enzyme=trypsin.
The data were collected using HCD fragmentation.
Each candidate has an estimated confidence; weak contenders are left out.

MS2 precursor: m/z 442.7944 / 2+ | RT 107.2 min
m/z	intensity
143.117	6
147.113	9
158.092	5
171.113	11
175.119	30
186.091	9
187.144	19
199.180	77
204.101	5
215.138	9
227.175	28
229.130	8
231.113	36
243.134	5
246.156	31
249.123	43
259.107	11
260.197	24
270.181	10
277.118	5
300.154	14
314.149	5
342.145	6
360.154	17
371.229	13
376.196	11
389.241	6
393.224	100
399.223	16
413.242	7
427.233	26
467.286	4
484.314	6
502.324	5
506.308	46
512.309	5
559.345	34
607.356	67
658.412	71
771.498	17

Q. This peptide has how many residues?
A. Residues: 8.

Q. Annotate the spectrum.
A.
y1 +K: 147.113
y2 +L: 260.197
y3 +E: 389.241
y4 +L: 502.324
y5 +G: 559.345
y6 +V: 658.412
y7 +L: 771.498
b2 +LL: 227.175
y3-18: 371.229
y4-18: 484.314
a2: 199.180
internal-LVG: 270.181
internal-GLE: 300.154
internal-VGLE: 399.223
internal-GLEL: 413.242

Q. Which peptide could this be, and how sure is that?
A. LLVGLELK
Estimated confidence: secure, 99%
Could also be: none close

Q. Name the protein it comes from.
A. tRNA (guanine-N(7)-)-methyltransferase (trmB, Q6MQU0, Bdellovibrio bacteriovorus), residues 60 to 67.

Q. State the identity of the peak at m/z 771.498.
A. At m/z 771.498 the ion is y7, which denotes the last 7 residues (LVGLELK), charge 1+.

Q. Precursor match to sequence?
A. The theoretical m/z is 442.7944, which gives an error of 0.0 ppm.